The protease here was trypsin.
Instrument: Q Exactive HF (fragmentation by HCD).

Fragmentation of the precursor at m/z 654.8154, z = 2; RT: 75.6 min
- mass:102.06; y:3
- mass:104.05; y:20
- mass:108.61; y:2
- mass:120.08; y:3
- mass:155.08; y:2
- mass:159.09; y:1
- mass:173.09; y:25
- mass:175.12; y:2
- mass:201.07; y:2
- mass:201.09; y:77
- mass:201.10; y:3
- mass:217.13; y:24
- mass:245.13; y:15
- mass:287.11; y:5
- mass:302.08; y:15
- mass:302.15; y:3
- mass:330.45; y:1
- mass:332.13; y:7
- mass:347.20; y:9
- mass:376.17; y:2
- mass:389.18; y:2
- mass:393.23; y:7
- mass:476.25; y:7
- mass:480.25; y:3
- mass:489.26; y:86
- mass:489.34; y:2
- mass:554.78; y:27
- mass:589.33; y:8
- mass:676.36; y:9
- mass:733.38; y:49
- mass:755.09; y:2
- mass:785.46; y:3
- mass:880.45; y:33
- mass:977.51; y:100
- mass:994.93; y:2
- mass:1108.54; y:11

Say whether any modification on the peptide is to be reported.
No, there is none to report.

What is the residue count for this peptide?
Residue count: 12.

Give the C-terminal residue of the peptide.
That is arginine (R).

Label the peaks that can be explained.
mz,ion
175.12,y1
347.20,y3
476.25,y4
589.33,y5
676.36,y6
733.38,y7
880.45,y8
977.51,y9
489.26,y9^2
1108.54,y10
554.78,y10^2
201.09,b2
332.13,b3
480.25,y9-H2O^2
173.09,a2
217.13,int(PF-CO)
245.13,int(PF)
302.15,int(PFG)
376.17,int(MPF)
389.18,int(PFGS)
102.06,immonium E
104.05,immonium M
120.08,immonium F

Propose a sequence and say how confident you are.
- AEMPFGSIEATR | 99%

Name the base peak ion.
m/z 977.51, ion y9, the last 9 residues (PFGSIEATR), charge 1+.

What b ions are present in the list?
b2 and b3.

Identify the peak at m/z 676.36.
m/z 676.36 represents y6, namely the last 6 residues (SIEATR), charge 1+.